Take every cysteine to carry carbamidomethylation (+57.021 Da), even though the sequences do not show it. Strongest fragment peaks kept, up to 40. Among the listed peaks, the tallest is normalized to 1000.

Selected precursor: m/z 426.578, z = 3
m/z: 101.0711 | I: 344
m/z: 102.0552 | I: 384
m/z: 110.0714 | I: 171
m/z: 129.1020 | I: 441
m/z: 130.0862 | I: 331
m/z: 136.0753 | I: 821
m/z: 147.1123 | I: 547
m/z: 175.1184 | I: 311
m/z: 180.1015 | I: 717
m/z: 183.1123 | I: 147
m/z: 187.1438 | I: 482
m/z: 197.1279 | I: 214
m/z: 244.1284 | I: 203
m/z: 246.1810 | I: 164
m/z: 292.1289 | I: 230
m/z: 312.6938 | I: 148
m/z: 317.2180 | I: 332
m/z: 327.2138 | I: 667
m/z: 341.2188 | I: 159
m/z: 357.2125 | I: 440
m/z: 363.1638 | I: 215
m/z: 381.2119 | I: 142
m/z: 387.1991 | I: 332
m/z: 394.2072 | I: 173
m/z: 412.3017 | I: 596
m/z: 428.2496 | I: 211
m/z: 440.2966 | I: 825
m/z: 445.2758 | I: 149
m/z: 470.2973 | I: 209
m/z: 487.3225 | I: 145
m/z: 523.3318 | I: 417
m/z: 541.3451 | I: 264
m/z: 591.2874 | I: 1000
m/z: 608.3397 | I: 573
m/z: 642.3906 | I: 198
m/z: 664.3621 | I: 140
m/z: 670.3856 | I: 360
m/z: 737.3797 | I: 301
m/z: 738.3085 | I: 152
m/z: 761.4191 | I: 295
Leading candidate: RLGLTEYQAVK
Conf.: 99%
Modifications: none | Chemical formula: C57H96N16O17 | Calculated monoisotopic mass: 1276.7139 Da | Cleavages seen: 8 of 10 | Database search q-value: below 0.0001
Peak identities:
y1 +K: 147.11
y2 +V: 246.18
y3 +A: 317.22
y4 +Q: 445.28
y5 +Y: 608.34
y6 +E: 737.38
b3 +RLG: 327.21
b4 +L: 440.30
b5 +T: 541.35
b6 +E: 670.39
y1-H2O: 129.10
y1-NH3: 130.09
y4-NH3: 428.25
b5-H2O: 523.33
a4: 412.30
a6: 642.39
internal YQ: 292.13
internal YQA: 363.16
immonium Q: 101.07
immonium E: 102.06
immonium Y: 136.08

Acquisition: Sample organism: Nasonia vitripennis. The protease used was trypsin. Mass spectrometer used: Q Exactive HF.